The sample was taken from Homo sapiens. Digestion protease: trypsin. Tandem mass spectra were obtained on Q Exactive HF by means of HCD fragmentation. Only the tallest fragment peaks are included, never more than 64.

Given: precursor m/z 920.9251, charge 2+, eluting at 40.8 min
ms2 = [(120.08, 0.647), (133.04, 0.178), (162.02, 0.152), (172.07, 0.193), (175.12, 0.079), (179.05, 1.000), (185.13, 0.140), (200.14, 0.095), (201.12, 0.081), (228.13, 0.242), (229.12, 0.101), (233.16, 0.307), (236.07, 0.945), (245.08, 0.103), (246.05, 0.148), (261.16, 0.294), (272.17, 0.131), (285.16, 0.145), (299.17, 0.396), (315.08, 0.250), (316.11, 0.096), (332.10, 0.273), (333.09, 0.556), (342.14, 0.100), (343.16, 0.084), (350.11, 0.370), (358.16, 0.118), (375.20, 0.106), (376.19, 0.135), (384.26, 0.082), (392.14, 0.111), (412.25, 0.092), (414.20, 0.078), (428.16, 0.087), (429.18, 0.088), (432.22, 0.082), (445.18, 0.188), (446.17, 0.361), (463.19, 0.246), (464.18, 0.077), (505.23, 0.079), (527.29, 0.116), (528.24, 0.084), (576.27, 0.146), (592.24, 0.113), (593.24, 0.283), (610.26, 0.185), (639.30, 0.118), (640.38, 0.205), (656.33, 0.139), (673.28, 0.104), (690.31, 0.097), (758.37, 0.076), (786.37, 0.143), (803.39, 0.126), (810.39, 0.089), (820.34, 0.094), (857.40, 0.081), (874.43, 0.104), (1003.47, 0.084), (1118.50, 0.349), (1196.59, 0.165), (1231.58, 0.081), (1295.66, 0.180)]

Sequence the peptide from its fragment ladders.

For the precursor at m/z 920.9251 in charge state 2+, the neutral mass is 1839.836 Da.

Reading from the C-terminal end, the y series starts at water plus a proton (19.018):
y1 179.05: +160.03 = C(+57.02)
y2 236.07: +57.02 = G
y3 350.11: +114.04 = N
y5 610.26: +260.15 = a gap, perhaps F + L/I
The last y ion falls 1230.58 short of MH+, which corresponds to residues left unassigned

Stepping through the b ions from the N-terminus, beginning from a proton (1.007):
b2 185.13: +184.12 = a gap, perhaps A + L/I
b3 299.17: +114.04 = N
b4 412.25: +113.08 = L/I
b5 527.29: +115.04 = D
b6 656.33: +129.04 = E
b7 803.39: +147.06 = F
b8 874.43: +71.04 = A
b9 1003.47: +129.04 = E
b10 1118.50: +115.03 = D
b11 1231.58: +113.08 = L/I

Partial sequence: {184.12}NLDEFAEDL{260.15}NGC[Carbamidomethyl]. I and L are not distinguished.

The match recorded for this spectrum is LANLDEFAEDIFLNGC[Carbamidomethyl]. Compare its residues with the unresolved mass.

The gap of 184.12 is LA, calculated 184.121.
The gap of 260.15 is FL, calculated 260.152.
Total: 1839.835 Da calculated, 1839.836 Da from the precursor.

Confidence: near certain, 99%
Fragment assignments: imm(F) (120.08), imm(C(cam)) (133.04), int NG (172.07), y1 (179.05), b2 (185.13), int NL-CO (200.14), int LD-CO (201.12), int NL (228.13), int LD (229.12), int IF-CO (233.16), y2 (236.07), int DE (245.08), int IF (261.16), int LNG (285.16), b3 (299.17), int AED (316.11), y3-H2O (332.10), y3-NH3 (333.09), int NLD (343.16), y3 (350.11), int LDE (358.16), int FLN (375.20), int DIF (376.19), a4 (384.26), int DEF (392.14), b4 (412.25), int ANLD (414.20), int FLNG (432.22), y4-H2O (445.18), y4-NH3 (446.17), int LDEF (505.23), b5 (527.29), y5-NH3 (593.24), y5 (610.26), b6-NH3 (639.30), b6 (656.33), b7-NH3 (786.37), b7 (803.39), b8-NH3 (857.40), b8 (874.43), b9 (1003.47), b10 (1118.50), b11 (1231.58)